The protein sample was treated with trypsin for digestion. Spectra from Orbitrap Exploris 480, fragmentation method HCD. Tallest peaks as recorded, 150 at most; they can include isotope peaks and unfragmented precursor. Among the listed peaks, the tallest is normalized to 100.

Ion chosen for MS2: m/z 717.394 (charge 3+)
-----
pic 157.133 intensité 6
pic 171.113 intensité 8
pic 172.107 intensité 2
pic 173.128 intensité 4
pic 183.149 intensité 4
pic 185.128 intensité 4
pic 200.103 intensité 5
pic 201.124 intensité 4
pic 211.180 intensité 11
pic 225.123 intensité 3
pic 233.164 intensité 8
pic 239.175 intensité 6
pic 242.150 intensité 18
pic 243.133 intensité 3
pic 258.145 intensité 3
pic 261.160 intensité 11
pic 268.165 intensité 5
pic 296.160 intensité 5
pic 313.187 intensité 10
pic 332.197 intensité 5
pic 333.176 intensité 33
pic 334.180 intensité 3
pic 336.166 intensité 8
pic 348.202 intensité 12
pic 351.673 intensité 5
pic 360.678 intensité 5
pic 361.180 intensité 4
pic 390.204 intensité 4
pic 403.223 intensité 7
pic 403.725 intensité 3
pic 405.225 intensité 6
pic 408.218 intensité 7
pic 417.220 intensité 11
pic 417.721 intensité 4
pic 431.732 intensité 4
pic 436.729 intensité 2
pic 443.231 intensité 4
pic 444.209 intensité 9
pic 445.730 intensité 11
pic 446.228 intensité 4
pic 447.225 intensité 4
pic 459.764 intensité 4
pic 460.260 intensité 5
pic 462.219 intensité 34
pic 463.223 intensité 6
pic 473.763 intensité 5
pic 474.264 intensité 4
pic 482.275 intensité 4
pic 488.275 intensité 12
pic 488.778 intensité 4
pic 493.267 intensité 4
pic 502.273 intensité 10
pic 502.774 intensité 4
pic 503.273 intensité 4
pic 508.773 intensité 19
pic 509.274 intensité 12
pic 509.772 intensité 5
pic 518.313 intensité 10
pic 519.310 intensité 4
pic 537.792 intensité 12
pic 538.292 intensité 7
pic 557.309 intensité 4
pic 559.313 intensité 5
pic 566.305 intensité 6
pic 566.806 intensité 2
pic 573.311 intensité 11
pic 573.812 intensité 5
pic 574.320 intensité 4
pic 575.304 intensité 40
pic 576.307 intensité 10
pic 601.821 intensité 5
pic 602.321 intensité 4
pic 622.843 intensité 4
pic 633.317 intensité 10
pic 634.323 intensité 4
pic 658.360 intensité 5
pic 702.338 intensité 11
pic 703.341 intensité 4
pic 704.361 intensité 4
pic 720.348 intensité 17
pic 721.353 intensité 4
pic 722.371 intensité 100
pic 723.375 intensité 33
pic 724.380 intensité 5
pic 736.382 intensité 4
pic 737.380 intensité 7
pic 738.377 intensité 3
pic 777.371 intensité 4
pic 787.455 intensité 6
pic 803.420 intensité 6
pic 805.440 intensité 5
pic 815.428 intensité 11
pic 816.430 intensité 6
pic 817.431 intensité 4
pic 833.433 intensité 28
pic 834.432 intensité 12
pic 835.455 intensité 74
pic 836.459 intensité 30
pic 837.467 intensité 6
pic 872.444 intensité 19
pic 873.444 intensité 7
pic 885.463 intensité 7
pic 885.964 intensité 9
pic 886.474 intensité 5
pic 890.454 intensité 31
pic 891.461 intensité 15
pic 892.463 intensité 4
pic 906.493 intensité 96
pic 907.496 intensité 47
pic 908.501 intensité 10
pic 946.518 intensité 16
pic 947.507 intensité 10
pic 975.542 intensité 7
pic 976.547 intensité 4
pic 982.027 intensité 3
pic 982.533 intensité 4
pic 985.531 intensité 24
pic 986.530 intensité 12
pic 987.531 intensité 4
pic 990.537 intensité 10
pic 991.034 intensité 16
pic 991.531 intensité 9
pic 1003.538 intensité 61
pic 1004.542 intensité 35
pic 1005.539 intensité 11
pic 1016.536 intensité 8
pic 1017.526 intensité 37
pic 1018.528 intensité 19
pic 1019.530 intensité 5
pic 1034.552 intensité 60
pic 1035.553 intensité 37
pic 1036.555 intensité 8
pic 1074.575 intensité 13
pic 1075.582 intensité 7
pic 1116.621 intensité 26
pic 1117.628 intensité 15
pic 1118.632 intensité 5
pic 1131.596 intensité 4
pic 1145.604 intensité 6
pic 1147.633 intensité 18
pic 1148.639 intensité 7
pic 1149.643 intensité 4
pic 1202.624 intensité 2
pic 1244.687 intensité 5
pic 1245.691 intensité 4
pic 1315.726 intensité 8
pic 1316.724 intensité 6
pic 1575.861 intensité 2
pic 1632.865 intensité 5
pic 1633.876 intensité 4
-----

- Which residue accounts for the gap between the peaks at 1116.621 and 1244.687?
  A residue mass of 128.059, that of glutamine (Q), matches the observed gap of 128.066.

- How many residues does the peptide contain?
  Peptide length = 20 residues.

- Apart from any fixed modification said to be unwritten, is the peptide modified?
  No, none to report.

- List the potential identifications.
  GIPIHGPMSLLQAIFLEGEK
Est. probability: 0.99

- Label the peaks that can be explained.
  AI-CO internal at 157.133, b(2) at 171.113, QA-CO internal at 172.107, SL-CO internal at 173.128, AI internal at 185.128, QA internal at 200.103, SL internal at 201.124, LE-H2O internal at 225.123, IF-CO internal at 233.164, LQ internal at 242.150, LE internal at 243.133, y(2)-H2O at 258.145, IF internal at 261.160, b(3) at 268.165, LQA internal at 313.187, AIF internal at 332.197, y(3) at 333.176, y(3) M+1 at 334.180, PIH internal at 348.202, FLE internal at 390.204, PIHG internal at 405.225, b(9)-H2O++ at 436.729, y(4)-H2O at 444.209, b(9)++ at 445.730, b(9)++ M+1 at 446.228, FLEG internal at 447.225, y(4) at 462.219, y(4) M+1 at 463.223, b(10)-H2O++ at 493.267, b(10)++ at 502.273, b(10)++ M+1 at 502.774, b(10)++ M+2 at 503.273, y(9)-H2O++ at 508.773, y(9)-H2O++ M+1 at 509.274, y(9)-H2O++ M+2 at 509.772, b(5) at 518.313, y(5) at 575.304, y(5) M+1 at 576.307, b(12)++ at 622.843, PIHGPM internal at 633.317, PIHGPM internal M+1 at 634.323, b(13)++ at 658.360, y(6)-H2O at 704.361, y(6) at 722.371, y(6) M+1 at 723.375, y(6) M+2 at 724.380, b(8) at 803.420, y(7) at 835.455, y(7) M+1 at 836.459, y(7) M+2 at 837.467, b(9)-H2O at 872.444, b(9)-H2O M+1 at 873.444, y(16)++ at 885.463, y(16)++ M+1 at 885.964, y(16)++ M+2 at 886.474, b(9) at 890.454, b(9) M+1 at 891.461, b(9) M+2 at 892.463, y(8) at 906.493, y(8) M+1 at 907.496, y(8) M+2 at 908.501, a(10) at 975.542, a(10) M+1 at 976.547, y(18)-NH3++ at 982.027, y(18)-NH3++ M+1 at 982.533, b(10)-H2O at 985.531, b(10)-H2O M+1 at 986.530, b(10)-H2O M+2 at 987.531, y(18)++ at 990.537, y(18)++ M+1 at 991.034, y(18)++ M+2 at 991.531, b(10) at 1003.538, b(10) M+1 at 1004.542, b(10) M+2 at 1005.539, y(9)-H2O at 1016.536, y(9)-NH3 at 1017.526, y(9)-NH3 M+1 at 1018.528, y(9)-NH3 M+2 at 1019.530, y(9) at 1034.552, y(9) M+1 at 1035.553, y(9) M+2 at 1036.555, p++ at 1075.582, b(11) at 1116.621, b(11) M+1 at 1117.628, b(11) M+2 at 1118.632, y(10) at 1147.633, y(10) M+1 at 1148.639, y(10) M+2 at 1149.643, b(12) at 1244.687, b(12) M+1 at 1245.691, b(13) at 1315.726, b(13) M+1 at 1316.724, b(15) at 1575.861, y(15) at 1632.865, y(15) M+1 at 1633.876

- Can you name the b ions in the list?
  b2, b3, b5, b8, b9, b10, b11, b12, b13 and b15.

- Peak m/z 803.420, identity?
  The m/z 803.420 peak is b(8), meaning the first 8 residues (GIPIHGPM), charge 1+.